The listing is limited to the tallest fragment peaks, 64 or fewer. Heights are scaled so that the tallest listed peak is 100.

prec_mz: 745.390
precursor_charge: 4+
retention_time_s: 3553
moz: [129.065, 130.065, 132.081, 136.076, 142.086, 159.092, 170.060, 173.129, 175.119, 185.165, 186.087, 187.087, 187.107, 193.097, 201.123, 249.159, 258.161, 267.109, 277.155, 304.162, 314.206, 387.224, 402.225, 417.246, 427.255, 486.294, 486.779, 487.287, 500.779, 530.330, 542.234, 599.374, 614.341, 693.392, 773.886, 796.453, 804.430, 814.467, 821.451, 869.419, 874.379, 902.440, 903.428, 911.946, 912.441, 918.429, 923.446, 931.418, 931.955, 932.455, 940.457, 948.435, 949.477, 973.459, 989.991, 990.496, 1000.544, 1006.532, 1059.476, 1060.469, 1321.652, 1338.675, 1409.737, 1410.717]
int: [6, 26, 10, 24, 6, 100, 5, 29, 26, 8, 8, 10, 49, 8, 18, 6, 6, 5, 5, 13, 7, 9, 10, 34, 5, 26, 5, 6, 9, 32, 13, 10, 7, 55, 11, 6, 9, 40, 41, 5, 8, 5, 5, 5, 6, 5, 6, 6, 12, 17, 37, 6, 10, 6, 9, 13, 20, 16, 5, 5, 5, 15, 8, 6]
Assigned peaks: [(175.12, "y1 +R"), (304.16, "y2 +E"), (417.25, "y3 +L"), (530.33, "y4 +I"), (693.39, "y5 +Y"), (821.45, "y6 +Q"), (1006.53, "y8 +GQ"), (1338.68, "y11 +GFQ"), (773.89, "y13++ +HA"), (911.95, "y15++ +FE"), (940.46, "y16++ +G"), (989.99, "y17++ +V"), (201.12, "b2 +SL"), (387.22, "b3 +K[Carboxymethyl]"), (486.29, "b4 +V"), (599.37, "b5 +L"), (814.47, "b8 +SGA"), (1000.54, "b9 +W"), (500.78, "b9++"), (804.43, "y6-NH3"), (402.23, "y6-H2O++"), (1321.65, "y11-NH3"), (903.43, "y15-NH3++"), (796.45, "b8-H2O"), (173.13, "a2"), (129.07, "internal-GA"), (186.09, "internal-QG"), (249.16, "internal-YI-CO"), (267.11, "internal-EH"), (277.16, "internal-YI"), (136.08, "imm(Y)"), (159.09, "imm(W)"), (912.44, "y15++ 13C"), (990.50, "y17++ 13C")]
Rank 1: SLK[Carboxymethyl]VLSGAWVGFEHAGFQGQQYILER (prob. 0.75)
Measured neutral mass: 2977.531 Da

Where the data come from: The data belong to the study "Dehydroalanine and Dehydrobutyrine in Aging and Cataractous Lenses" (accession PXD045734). Biological source: Homo sapiens. Recorded for this sample: material: lens fiber cells; extract: urea-insoluble fraction; lens region: outer nucleus. Protease: trypsin. The instrument in this experiment was Q Exactive; ions were fragmented by HCD.